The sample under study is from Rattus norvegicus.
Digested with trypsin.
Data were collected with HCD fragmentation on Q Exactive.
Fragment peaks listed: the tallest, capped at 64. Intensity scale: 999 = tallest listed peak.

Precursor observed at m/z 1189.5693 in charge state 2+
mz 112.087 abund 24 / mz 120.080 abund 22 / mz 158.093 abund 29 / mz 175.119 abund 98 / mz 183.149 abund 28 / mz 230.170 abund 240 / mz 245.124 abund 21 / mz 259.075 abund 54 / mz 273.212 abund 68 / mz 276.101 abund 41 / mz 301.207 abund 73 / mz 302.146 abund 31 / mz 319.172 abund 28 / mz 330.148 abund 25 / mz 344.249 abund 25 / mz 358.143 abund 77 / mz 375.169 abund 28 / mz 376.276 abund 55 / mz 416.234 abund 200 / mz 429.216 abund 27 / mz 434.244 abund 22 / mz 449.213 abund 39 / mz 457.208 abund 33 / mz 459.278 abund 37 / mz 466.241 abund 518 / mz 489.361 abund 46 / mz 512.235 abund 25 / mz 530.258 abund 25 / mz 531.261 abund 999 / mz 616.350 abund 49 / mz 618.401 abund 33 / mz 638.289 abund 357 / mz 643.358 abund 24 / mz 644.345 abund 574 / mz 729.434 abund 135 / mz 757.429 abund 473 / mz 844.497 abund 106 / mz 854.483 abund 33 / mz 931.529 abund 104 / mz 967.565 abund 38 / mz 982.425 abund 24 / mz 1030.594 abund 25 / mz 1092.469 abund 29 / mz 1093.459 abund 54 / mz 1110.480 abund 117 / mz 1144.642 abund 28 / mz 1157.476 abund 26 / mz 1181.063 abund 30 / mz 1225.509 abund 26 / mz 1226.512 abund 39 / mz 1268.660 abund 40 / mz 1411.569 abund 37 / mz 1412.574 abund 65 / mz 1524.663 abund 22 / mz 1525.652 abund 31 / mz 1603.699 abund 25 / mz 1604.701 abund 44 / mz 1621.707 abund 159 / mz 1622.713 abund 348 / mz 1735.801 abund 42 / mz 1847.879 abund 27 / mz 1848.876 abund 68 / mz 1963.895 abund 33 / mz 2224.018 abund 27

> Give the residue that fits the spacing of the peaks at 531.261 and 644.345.
With a residue mass of 113.084, leucine or isoleucine (L/I) matches the gap of 113.084.

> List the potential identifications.
1. (tmt)-ADDLLPLGEDQTQDGDFGSR (prob. 99%)

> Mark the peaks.
112.087 imm R-NH3
120.080 imm F
158.093 y1-NH3
175.119 y1
230.170 tag ion
245.124 y2-NH3
273.212 a1
301.207 b1
302.146 y3-NH3
319.172 y3
416.234 b2
449.213 y4-NH3
466.241 y4
512.235 PLGED internal
531.261 b3
616.350 a4
638.289 y6
644.345 b4
729.434 a5
757.429 b5
854.483 b6
967.565 b7
982.425 y9
1092.469 y10-H2O
1093.459 y10-NH3
1110.480 y10
1181.063 parent-NH3^2
1225.509 y11
1226.512 y11+i
1268.660 b10
1411.569 y13
1524.663 y14
1603.699 y15-H2O
1604.701 y15-H2O+i
1621.707 y15
1847.879 y17

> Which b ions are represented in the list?
b1, b2, b3, b4, b5, b6, b7 and b10.

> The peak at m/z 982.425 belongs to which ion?
You are looking at y9 at m/z 982.425, which corresponds to the last 9 residues (TQDGDFGSR), charge 1+.

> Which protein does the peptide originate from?
U4/U6.U5 tri-snRNP-associated protein 1 (Sart1, Q5XIW8), residues 420 to 439.